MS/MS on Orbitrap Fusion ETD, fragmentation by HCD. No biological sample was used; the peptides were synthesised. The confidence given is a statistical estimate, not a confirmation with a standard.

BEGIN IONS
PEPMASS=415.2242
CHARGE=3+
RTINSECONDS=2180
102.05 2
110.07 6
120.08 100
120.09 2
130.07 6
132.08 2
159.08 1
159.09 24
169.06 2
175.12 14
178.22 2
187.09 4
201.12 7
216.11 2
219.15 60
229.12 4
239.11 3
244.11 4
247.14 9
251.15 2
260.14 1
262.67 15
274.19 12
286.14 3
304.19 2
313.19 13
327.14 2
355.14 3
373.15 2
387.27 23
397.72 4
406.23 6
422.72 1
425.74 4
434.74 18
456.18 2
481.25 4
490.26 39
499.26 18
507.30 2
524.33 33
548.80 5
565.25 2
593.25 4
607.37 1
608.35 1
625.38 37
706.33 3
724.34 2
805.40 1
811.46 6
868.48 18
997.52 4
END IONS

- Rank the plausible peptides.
  1. FVEGWTHLVR (firm, 99%)

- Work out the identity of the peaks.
  102.05 = imm E | 110.07 = imm H | 120.08 = imm F | 159.09 = imm W | 175.12 = y1+ | 201.12 = int(VE-CO) | 216.11 = int(GW-CO) | 219.15 = a2+ | 229.12 = int(VE) | 239.11 = int(TH) | 244.11 = int(GW) | 247.14 = b2+ | 251.15 = int(HL) | 262.67 = y4++ | 274.19 = y2+ | 286.14 = int(VEG) | 304.19 = y5-H2O++ | 313.19 = y5++ | 355.14 = int(EGW-H2O) | 373.15 = int(EGW) | 387.27 = y3+ | 397.72 = y6-NH3++ | 406.23 = y6++ | 425.74 = y7-H2O++ | 434.74 = y7++ | 490.26 = y8-H2O++ | 499.26 = y8++ | 507.30 = y4-NH3+ | 524.33 = y4+ | 548.80 = y9++ | 607.37 = y5-H2O+ | 608.35 = y5-NH3+ | 625.38 = y5+ | 811.46 = y6+ | 868.48 = y7+ | 997.52 = y8+

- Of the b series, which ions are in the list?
  b2.

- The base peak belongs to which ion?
  The ion imm F gives the peak at m/z 120.08; it corresponds to the immonium ion of phenylalanine.

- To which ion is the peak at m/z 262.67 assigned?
  Ion y4++ is the peak at m/z 262.67: the last 4 residues (HLVR), charge 2+.

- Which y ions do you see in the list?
  y1, y2, y3, y4, y5, y6, y7, y8 and y9.